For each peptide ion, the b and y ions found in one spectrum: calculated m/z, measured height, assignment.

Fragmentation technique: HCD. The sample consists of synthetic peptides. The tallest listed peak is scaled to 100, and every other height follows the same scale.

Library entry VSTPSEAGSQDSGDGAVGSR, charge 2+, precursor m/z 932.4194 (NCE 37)
175.119 14 y1
187.108 8 b2
262.151 6 y2
319.172 29 y3
418.241 14 y4
489.278 6 y5
546.299 100 y6
661.326 9 y7
718.348 17 y8
788.845 9 y17^2
805.380 75 y9
920.407 39 y10
1048.465 20 y11
1135.497 27 y12
1192.519 74 y13
1263.556 50 y14
1392.599 11 y15
1479.631 19 y16
1576.683 20 y17

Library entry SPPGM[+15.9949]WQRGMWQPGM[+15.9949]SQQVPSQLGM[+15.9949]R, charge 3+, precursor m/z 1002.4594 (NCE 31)
175.119 19 y1
185.092 49 b2
282.145 7 b3
339.166 5 b4
379.176 12 y3
402.705 5 y7^2
492.260 7 y4
729.824 7 b12^2
774.369 19 y14^2
804.403 100 y7
903.472 20 y8
931.438 9 y16^2
956.441 9 b8
1031.530 12 y9
1246.621 10 y11
1458.641 25 b12

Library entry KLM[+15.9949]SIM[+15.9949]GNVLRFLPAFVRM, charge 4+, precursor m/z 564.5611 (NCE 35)
150.058 36 y1
195.114 3 b3^2
242.186 7 b2
276.652 5 y4^2
295.173 7 b5^2
306.159 10 y2
360.697 42 y6^2
368.690 8 b6^2
389.222 14 b3
405.228 25 y3
425.902 5 b11^3
476.254 15 b4
503.757 21 b9^2
552.296 70 y4
556.302 7 y14^3
568.823 4 y9^2
589.338 41 b5
623.333 55 y5
625.366 49 y10^2
638.349 50 b11^2
674.900 29 y11^2
711.883 65 b12^2
720.386 100 y6
731.921 11 y12^2
760.432 56 y13^2
768.425 45 b13^2
833.950 11 y14^2
852.470 6 b15^2

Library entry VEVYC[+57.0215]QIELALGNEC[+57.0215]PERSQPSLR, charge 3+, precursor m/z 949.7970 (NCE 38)
175.119 24 y1
229.118 100 b2
288.203 3 y2
328.187 22 b3
422.243 4 y7^2
472.288 14 y4
491.250 2 b4
535.291 5 y9^2
600.346 3 y5
615.306 14 y10^2
679.828 3 y11^2
687.378 7 y6
736.849 3 y12^2
765.360 19 y13^2
821.902 17 y14^2
843.480 3 y7
857.420 22 y15^2
913.963 26 y16^2
978.484 38 y17^2
1035.026 27 y18^2
1069.575 2 y9
1099.055 14 y19^2
1179.070 19 y20^2
1229.606 2 y10
1260.602 13 y21^2
1310.136 5 y22^2

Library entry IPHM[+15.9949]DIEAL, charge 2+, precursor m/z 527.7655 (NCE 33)
132.102 100 y1
203.139 61 y2
211.144 5 b2
305.636 18 b5^2
332.182 1 y3
362.178 2 b6^2
426.700 7 b7^2
462.218 1 b8^2
495.238 5 b4
610.265 50 b5
723.349 34 b6
852.392 52 b7
923.429 21 b8
941.440 2 y8

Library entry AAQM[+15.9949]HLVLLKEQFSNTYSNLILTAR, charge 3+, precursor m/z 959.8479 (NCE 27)
136.074 28 Y immonium
175.119 36 y1
246.156 26 y2
347.204 41 y3
460.288 69 y4
555.234 31 b5
573.372 25 y5
625.850 44 b11^2
668.318 57 b6
767.387 95 b7
800.499 27 y7
880.471 68 b8
887.531 92 y8
914.475 24 b16^2
942.994 38 y16^2
993.555 83 b9
1050.594 100 y9
1151.642 69 y10
1265.685 48 y11
1352.717 90 y12